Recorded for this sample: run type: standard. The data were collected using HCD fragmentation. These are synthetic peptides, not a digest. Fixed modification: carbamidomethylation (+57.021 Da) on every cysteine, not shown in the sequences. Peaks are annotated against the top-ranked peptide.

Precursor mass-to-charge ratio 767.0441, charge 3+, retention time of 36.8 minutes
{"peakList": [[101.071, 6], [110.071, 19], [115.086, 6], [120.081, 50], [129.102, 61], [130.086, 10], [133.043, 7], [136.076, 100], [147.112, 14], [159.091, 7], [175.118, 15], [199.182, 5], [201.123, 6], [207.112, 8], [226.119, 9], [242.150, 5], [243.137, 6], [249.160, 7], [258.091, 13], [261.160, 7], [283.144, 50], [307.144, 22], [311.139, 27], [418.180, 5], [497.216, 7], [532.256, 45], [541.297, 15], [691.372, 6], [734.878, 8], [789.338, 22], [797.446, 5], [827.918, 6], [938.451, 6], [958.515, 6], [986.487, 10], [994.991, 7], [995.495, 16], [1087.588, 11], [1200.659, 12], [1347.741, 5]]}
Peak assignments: imm. Q at 101.071, imm. F at 120.081, y1-H2O at 129.102, y1-NH3 at 130.086, imm. C(cam) at 133.043, imm. Y at 136.076, y1 at 147.112, internal-PQ at 226.119, internal-PC at 258.091, internal-FL at 261.160, a2 at 283.144, y2 at 307.144, b2 at 311.139, y3-NH3 at 418.180, y4 at 532.256, y6 at 789.338, y16(2+) at 938.451, y17-NH3(2+) at 986.487, y17(2+) at 994.991, y17(2+)+i at 995.495
Top hit: YFLELGRIDSSTKPCPQCK
Estimated confidence: fairly high
Error: -1.4 ppm | Intensity explained: 75% | Order not fixed by the main ion series: Y1-F2, E4-K13, P14-C15, P16-Q17